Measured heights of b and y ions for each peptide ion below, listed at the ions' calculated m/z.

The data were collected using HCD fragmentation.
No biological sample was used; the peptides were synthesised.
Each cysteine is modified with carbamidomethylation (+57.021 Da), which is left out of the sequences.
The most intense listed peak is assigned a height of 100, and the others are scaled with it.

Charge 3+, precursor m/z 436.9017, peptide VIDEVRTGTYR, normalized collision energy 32
175.119	11	y1
213.160	4	b2
338.182	1	y2
377.204	1	y6 2+
426.738	34	y7 2+
491.259	32	y8 2+
496.251	6	y4
548.773	100	y9 2+
597.299	12	y5
605.315	56	y10 2+

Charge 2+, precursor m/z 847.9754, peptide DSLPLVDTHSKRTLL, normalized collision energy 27
203.066	4	b2
316.150	3	b3
413.203	5	b4
478.288	1	y8 2+
502.335	4	y4
526.287	4	b5
535.801	1	y9 2+
585.336	6	y10 2+
625.356	4	b6
630.430	2	y5
641.878	1	y11 2+
675.362	2	b12 2+
690.404	100	y12 2+
717.462	6	y6
725.886	2	b13 2+
740.383	2	b7
746.946	10	y13 2+
782.428	13	b14 2+
790.462	18	y14 2+
854.521	7	y7
955.568	13	y8
978.489	1	b9
1065.521	1	b10
1070.595	18	y9
1169.664	8	y10
1193.616	2	b11
1282.748	4	y11
1379.801	21	y12

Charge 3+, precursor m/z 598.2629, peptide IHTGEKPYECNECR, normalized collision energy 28
175.119	3	y1
251.150	49	b2
335.150	6	y2
352.198	8	b3
382.208	3	b7 2+
528.261	3	b9 2+
564.216	6	y8 2+
578.235	4	y4
628.263	8	y9 2+
721.295	26	y11 2+
729.820	3	b12 2+
738.266	8	y5
771.819	100	y12 2+
840.349	4	y13 2+
867.308	5	y6
1030.372	3	y7
1127.424	21	y8

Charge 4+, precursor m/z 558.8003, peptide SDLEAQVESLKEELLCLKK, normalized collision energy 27
147.113	7	y1
203.066	67	b2
275.208	3	y2
316.150	26	b3
331.207	5	y5 2+
387.749	4	y6 2+
388.292	3	y3
445.193	9	b4
454.267	5	y11 3+
497.281	2	y12 3+
516.230	8	b5
516.792	2	y8 2+
530.304	8	y13 3+
548.323	16	y4
572.990	9	y14 3+
580.839	7	y9 2+
596.669	78	y15 3+
637.381	4	y10 2+
639.684	39	y16 3+
644.289	5	b6
661.407	10	y5
677.378	100	y17 3+
680.897	38	y11 2+
715.721	10	y18 3+
729.852	2	b13 2+
743.357	4	b7
745.418	63	y12 2+
774.491	4	y6
794.953	94	y13 2+
858.982	23	y14 2+
894.500	79	y15 2+
903.533	2	y7
959.022	24	y16 2+
1032.576	3	y8
1160.671	2	y9

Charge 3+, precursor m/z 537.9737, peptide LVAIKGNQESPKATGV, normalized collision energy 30
118.086	4	y1
213.160	29	b2
276.155	3	y3
284.197	6	b3
286.674	2	y6 2+
347.193	2	y4
475.287	2	y5
572.340	18	y6
608.320	23	y12 2+
659.372	11	y7
664.862	9	y13 2+
668.883	14	b13 2+
700.381	100	y14 2+
719.407	1	b14 2+
749.915	17	y15 2+
788.415	4	y8
824.499	1	b8
1030.516	2	y10
1040.573	1	b10
1087.538	7	y11
1215.633	2	y12

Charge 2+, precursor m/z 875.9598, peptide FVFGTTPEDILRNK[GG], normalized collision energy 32
247.144	20	b2
261.156	4	y1
375.199	3	y2
394.213	2	b3
451.234	2	b4
531.300	9	y3
549.799	12	y8 2+
600.323	3	y9 2+
644.384	7	y4
757.468	13	y5
872.495	7	y6
1001.537	5	y7
1098.590	100	y8
1199.638	21	y9
1300.686	12	y10
1357.707	23	y11
1504.775	16	y12

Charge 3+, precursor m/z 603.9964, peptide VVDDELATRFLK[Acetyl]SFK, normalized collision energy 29
147.113	2	y1
199.144	11	b2
294.181	2	y2
314.171	1	b3
381.213	3	y3
551.319	2	y4
570.332	2	y9 2+
626.874	4	y10 2+
691.396	8	y11 2+
748.909	10	y12 2+
806.422	100	y13 2+
855.957	25	y14 2+